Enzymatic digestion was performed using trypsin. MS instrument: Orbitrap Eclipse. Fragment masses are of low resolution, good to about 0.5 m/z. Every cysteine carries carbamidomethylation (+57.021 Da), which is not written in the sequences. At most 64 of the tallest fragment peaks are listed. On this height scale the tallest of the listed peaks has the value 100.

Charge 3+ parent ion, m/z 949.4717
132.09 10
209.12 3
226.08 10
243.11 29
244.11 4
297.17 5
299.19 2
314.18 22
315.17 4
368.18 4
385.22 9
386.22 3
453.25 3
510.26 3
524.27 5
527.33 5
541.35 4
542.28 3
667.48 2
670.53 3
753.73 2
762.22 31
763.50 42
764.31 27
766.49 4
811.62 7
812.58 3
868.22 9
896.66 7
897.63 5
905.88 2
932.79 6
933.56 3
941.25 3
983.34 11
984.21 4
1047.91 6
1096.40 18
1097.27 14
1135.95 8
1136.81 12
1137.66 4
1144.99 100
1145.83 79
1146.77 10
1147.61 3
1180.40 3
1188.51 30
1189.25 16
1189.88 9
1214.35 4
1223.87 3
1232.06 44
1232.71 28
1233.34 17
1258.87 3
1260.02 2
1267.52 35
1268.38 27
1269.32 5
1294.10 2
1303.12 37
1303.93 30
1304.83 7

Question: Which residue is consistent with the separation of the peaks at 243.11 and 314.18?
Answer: Measured gap 71.07 versus residue mass 71.04: a match to alanine (A).

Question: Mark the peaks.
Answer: 527.33 y5, 896.66 y9, 762.22 y15(2+), 811.62 y16(2+), 868.22 y17(2+), 932.79 y18(2+), 1096.40 y21(2+), 1144.99 y22(2+), 763.50 y22(3+), 1188.51 y23(2+), 1232.06 y24(2+), 1267.52 y25(2+), 1303.12 y26(2+), 243.11 b2, 314.18 b3, 385.22 b4, 510.26 y5-17, 226.08 b2-17, 297.17 b3-17, 368.18 b4-17, 983.34 b10 or y19(2+), 386.22 b4 M+1, 897.63 y9 M+1

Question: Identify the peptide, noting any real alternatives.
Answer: NQAASSPPETELVPSGNRDNIAAPPGTR, probability 99%

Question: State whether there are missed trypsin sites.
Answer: Total missed: 1 (after R18).

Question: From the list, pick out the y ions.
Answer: y5, y9, y15, y16, y17, y18, y21, y22, y23, y24, y25 and y26.

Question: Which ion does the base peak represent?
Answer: m/z: 1144.99 | Ion: y22(2+) | Description: the last 22 residues (PPETELVPSGNRDNIAAPPGTR), charge 2+

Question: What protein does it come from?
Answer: Uncharacterized protein (TGME49_244470, S8GFE9), residues 337 to 364.